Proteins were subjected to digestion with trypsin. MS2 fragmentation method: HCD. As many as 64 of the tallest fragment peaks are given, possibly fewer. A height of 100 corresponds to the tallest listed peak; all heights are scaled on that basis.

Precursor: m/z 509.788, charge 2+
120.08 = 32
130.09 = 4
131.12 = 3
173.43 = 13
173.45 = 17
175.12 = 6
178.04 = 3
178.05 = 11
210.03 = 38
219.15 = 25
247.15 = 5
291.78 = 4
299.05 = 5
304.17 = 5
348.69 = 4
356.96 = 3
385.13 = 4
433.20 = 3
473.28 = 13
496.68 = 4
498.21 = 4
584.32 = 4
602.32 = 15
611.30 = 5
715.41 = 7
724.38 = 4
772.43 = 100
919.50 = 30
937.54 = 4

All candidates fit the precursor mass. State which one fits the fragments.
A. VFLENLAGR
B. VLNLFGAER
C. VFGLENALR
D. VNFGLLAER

Best fit: C
Matched b and y ion counts: 4 for A, 4 for B, 8 for C and 4 for D.

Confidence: 0.99
Peak annotations: 120.08 immonium F, 175.12 y1, 219.15 a2, 247.15 b2, 304.17 b3, 473.28 y4, 584.32 y5-H2O, 602.32 y5, 715.41 y6, 772.43 y7, 919.50 y8